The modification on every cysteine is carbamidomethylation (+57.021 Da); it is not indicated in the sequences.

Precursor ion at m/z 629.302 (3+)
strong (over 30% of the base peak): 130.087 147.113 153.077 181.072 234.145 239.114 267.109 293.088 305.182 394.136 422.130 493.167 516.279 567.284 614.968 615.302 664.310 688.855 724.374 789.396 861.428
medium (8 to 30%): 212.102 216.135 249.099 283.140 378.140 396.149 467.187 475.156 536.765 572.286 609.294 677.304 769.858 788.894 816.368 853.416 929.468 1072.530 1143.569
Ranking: {"[Carbamyl]-HEEAPGHRPTTNPNASK": 0.99}
Monoisotopic mass: 1884.8827 Da
Explained intensity: 46%
Protein's organism: Homo sapiens
Neutral mass: 1884.884 Da
Order not shown by the fragments: P5-R8, P9-N12, P13-N14
Identified fragments: y(1)-NH3 130.087; y(1) 147.113; a(1) 153.077; b(1) 181.072; internal NP 212.102; y(2)-H2O 216.135; y(2) 234.145; internal PNA 283.140; y(3) 305.182; y(5) 516.279; b(12)-NH3²⁺ 677.304; y(13)²⁺ 688.855; y(14)²⁺ 724.374; y(15)²⁺ 788.894; y(15)²⁺ 13C 789.396; y(16)²⁺ 853.416; y(9) 929.468

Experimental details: Species sampled: Homo sapiens. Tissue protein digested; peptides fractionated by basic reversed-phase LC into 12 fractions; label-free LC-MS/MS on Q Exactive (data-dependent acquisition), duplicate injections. Experimental condition: material: lung tissue; clinical group: adjacent non-tumor lung; method: label-free LC-MS/MS, Q Exactive, basic reversed-phase fractionation; fraction: bRPLC fraction 10. Proteins were subjected to digestion with trypsin. The fragments were produced by HCD.